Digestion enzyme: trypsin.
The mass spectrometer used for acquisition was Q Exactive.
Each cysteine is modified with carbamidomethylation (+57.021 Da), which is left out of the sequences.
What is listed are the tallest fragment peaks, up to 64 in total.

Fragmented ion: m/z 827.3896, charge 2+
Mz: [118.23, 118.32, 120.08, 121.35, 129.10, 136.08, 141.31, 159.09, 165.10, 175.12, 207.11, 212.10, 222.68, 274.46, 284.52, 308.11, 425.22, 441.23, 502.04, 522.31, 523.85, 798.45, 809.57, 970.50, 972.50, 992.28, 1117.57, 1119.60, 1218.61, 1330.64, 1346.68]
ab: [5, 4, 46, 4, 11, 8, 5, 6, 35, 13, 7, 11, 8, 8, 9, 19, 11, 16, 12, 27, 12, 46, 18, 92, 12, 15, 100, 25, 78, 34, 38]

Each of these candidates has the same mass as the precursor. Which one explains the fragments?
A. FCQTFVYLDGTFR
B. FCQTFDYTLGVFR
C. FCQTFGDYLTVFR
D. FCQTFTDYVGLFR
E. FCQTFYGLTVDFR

Option C.

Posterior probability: 99%
Labelled peaks:
immonium F	120.08
immonium Y	136.08
y1	175.12
b2	308.11
y4	522.31
y6	798.45
y8	970.50
y9	1117.57
y10	1218.61
y11	1346.68